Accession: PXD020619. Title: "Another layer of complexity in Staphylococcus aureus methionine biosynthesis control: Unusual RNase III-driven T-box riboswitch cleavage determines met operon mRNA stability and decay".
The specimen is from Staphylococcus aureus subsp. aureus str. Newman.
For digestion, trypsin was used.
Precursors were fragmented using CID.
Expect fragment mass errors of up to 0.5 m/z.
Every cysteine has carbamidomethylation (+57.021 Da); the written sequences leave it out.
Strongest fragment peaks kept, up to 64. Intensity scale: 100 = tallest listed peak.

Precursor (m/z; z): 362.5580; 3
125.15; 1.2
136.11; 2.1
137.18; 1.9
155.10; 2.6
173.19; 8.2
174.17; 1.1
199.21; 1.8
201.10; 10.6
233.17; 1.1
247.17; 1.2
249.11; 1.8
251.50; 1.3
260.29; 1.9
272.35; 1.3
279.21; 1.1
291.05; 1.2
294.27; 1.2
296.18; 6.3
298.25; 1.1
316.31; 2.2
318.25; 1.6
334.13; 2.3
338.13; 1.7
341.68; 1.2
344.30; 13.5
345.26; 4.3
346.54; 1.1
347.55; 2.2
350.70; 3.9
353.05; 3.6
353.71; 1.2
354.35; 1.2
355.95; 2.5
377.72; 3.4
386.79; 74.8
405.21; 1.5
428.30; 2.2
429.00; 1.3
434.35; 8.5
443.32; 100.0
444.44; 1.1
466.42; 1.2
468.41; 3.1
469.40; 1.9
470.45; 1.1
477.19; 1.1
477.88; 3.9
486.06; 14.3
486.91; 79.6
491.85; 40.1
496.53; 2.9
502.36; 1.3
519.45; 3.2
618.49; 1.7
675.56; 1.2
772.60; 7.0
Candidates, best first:
* LSLPGVNIHK(+8.01) (prob. 0.99)
Mods: a heavy SILAC label on K10
Chemical formula: C43[13C]6H84N12[15N]2O13
Intensity explained: 67%
Measured neutral mass: 1084.652 Da
What each peak is: 155.10 [y1]; 519.45 [y4]; 772.60 [y7]; 386.79 [y7++]; 443.32 [y8++]; 486.91 [y9++]; 201.10 [b2]; 468.41 [b5]; 434.35 [y8-H2O++]; 477.88 [y9-H2O++]; 173.19 [a2]